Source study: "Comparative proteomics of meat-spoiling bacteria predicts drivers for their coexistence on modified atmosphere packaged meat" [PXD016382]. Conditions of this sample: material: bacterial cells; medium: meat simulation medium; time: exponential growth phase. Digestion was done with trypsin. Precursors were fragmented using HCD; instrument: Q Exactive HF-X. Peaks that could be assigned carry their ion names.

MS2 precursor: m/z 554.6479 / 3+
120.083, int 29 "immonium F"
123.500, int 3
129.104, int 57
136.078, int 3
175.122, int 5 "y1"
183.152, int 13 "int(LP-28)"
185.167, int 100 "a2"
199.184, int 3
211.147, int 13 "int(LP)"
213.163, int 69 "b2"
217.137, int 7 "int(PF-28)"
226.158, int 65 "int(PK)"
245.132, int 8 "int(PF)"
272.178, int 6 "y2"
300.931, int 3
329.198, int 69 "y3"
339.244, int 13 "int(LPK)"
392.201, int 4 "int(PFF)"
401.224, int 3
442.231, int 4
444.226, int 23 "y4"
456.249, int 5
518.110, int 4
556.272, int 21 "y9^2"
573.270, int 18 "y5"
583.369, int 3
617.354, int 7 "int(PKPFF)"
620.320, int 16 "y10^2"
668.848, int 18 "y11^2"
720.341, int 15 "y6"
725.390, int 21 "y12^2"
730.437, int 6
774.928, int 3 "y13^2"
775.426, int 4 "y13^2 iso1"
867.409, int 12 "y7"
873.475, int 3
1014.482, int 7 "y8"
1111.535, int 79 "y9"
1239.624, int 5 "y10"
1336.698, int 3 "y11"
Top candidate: IVLPKPFFFEN(+0.98)GPR [0.99]
Elemental formula: C82H120N18O19 | Precursor error: +14.5 ppm | Backbone bonds with an ion: 13 of 13 | From protein: Alpha/beta fold hydrolase (MX635_08340, A0AAW8RBY9) | Position in protein: 4-17 | Protein's organism: Carnobacterium divergens | Neutral mass: 1660.922 Da